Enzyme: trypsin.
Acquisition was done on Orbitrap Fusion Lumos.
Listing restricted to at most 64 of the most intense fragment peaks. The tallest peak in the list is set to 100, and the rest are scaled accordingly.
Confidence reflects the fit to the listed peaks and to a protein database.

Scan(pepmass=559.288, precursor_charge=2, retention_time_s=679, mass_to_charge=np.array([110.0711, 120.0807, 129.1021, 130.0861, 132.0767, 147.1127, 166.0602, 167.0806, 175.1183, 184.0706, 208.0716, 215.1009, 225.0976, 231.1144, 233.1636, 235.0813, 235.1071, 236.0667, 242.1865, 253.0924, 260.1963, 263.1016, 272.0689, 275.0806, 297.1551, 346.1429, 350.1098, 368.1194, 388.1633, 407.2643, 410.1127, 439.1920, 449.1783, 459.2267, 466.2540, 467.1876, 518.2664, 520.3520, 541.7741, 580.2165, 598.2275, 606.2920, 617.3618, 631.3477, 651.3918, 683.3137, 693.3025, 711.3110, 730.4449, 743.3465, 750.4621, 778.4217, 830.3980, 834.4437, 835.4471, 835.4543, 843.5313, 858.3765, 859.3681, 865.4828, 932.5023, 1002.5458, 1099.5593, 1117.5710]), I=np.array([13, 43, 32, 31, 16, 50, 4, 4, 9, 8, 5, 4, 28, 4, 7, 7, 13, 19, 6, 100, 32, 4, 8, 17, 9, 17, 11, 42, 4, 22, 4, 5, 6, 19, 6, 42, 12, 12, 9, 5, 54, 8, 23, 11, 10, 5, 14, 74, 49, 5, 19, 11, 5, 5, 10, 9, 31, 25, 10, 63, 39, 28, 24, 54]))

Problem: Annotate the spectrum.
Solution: 147.1127 y1, 260.1963 y2, 407.2643 y3, 520.3520 y4, 651.3918 y5, 750.4621 y6, 865.4828 y7, 1002.5458 y8, 253.0924 b2, 368.1194 b3, 467.1876 b4, 598.2275 b5, 711.3110 b6, 858.3765 b7, 129.1021 y1-H2O, 130.0861 y1-NH3, 242.1865 y2-H2O, 235.0813 b2-H2O, 350.1098 b3-H2O, 449.1783 b4-H2O, 580.2165 b5-H2O, 693.3025 b6-H2O, 225.0976 a2, 439.1920 a4, 683.3137 a6, 1117.5710 parent, 215.1009 int DV, 231.1144 int VM, 346.1429 int DVM, 459.2267 int DVML, 110.0711 Imm-H, 120.0807 Imm-F

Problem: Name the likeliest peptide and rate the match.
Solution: DHDVMLFLK (99%)

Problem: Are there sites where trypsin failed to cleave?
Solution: None present.

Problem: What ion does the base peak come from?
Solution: m/z 253.0924, ion b2, the first 2 residues (DH), charge 1+.

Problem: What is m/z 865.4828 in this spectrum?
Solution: What appears at m/z 865.4828 is y7, namely the last 7 residues (DVMLFLK), charge 1+.